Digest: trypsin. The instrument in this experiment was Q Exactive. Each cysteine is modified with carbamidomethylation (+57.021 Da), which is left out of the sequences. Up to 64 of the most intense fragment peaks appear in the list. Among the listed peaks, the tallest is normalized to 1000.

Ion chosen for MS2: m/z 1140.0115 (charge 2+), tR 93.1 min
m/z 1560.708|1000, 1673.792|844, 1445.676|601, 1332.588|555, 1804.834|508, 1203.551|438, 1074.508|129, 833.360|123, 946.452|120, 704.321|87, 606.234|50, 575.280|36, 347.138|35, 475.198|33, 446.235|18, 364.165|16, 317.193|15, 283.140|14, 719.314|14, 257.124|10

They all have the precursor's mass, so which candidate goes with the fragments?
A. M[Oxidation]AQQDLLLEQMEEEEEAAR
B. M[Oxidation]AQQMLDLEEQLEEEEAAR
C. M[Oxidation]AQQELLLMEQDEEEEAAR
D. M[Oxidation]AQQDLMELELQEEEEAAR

Answer: B
Matched fragment ions of the b and y series: 8 for A, 17 for B, 8 for C and 11 for D.

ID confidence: very high
Peak labels: 317.193 -> y3 +AAR; 446.235 -> y4 +E; 575.280 -> y5 +E; 704.321 -> y6 +E; 833.360 -> y7 +E; 946.452 -> y8 +L; 1074.508 -> y9 +Q; 1203.551 -> y10 +E; 1332.588 -> y11 +E; 1445.676 -> y12 +L; 1560.708 -> y13 +D; 1673.792 -> y14 +L; 1804.834 -> y15 +M; 347.138 -> b3 +M[Oxidation]AQ; 475.198 -> b4 +Q; 606.234 -> b5 +M; 719.314 -> b6 +L; 283.140 -> b3-CH4SO; 257.124 -> int QQ